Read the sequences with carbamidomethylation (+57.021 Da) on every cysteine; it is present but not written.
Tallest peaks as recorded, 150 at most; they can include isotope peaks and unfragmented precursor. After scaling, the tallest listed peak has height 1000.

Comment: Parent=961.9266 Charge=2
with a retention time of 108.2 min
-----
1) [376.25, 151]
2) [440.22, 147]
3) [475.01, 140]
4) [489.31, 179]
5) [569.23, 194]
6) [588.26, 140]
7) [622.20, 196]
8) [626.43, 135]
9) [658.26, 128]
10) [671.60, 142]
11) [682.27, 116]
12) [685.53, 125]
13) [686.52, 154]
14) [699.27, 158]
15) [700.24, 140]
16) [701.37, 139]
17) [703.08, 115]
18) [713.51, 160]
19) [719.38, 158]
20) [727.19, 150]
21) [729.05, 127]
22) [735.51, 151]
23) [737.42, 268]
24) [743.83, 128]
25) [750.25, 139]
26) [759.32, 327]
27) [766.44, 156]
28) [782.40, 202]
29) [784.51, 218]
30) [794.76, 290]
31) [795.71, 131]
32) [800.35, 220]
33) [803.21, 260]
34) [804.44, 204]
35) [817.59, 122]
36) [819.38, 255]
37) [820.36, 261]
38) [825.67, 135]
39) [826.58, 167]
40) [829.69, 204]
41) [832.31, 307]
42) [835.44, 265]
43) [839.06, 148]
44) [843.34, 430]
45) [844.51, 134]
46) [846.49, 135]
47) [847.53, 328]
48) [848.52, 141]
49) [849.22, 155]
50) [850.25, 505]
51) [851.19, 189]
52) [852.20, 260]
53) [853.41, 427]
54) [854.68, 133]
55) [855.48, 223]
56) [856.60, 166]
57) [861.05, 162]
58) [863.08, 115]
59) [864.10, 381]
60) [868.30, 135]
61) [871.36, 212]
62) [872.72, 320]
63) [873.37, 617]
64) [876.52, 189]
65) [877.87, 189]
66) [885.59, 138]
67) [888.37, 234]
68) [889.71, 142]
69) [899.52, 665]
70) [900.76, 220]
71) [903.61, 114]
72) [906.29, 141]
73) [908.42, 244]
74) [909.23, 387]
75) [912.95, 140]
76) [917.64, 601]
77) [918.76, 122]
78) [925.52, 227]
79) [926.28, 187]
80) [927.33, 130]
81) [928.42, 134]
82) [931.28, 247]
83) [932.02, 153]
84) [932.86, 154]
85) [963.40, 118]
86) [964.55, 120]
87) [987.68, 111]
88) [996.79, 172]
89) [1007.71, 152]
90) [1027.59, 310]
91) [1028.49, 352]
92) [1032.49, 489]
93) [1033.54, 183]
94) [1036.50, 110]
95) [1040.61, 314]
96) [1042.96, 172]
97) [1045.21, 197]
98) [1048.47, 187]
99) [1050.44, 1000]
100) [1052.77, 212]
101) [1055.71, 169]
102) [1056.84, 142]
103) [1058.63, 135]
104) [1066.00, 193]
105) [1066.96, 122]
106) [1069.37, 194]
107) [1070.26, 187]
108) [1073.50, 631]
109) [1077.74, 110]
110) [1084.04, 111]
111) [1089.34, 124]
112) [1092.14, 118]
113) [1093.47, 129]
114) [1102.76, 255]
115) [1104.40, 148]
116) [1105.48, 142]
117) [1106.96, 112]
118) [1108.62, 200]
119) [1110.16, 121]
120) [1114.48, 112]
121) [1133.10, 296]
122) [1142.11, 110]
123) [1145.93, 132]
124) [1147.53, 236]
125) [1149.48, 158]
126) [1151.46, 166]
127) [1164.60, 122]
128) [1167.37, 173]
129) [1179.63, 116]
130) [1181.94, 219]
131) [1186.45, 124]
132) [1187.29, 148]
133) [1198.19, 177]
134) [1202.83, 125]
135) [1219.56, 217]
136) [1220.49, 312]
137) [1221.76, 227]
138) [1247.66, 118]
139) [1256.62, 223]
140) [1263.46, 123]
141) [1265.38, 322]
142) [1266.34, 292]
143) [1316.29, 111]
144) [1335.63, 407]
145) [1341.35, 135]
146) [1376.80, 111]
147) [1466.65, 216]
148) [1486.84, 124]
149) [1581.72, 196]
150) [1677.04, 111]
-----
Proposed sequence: DILDMDFLSNTHEGSSAA
How sure: firm
Error: +1.2 ppm | Share of listed intensity explained: 20% | Bonds covered: 9 of 17 | Protein match: ADP-ribosylation factor GTPase-activating protein glo3 (glo3, Q10367) | Position in protein: 132-149 | Organism: Schizosaccharomyces pombe
Interpreted peaks: 588.26 is b5 | 658.26 is y7 | 759.32 is y8 | 832.31 is b7-18 | 850.25 is b7 | 851.19 is b7+i | 873.37 is y9 | 917.64 is b17(2+) | 1032.49 is b9-18 | 1033.54 is b9-18+i | 1050.44 is b9 | 1073.50 is y11 | 1220.49 is y12 | 1335.63 is y13 | 1466.65 is y14 | 1581.72 is y15

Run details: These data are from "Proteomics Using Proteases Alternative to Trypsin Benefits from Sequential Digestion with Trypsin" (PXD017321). The biological source of the sample is Schizosaccharomyces pombe OY26. Sample conditions: strain: oy26; material: whole cell lysate; extract: in-gel digest with AspN. The peptides come from proteins digested with Asp-N. Spectra from LTQ Orbitrap Elite, fragmentation method CID. Fragment m/z values are accurate only to about 0.5.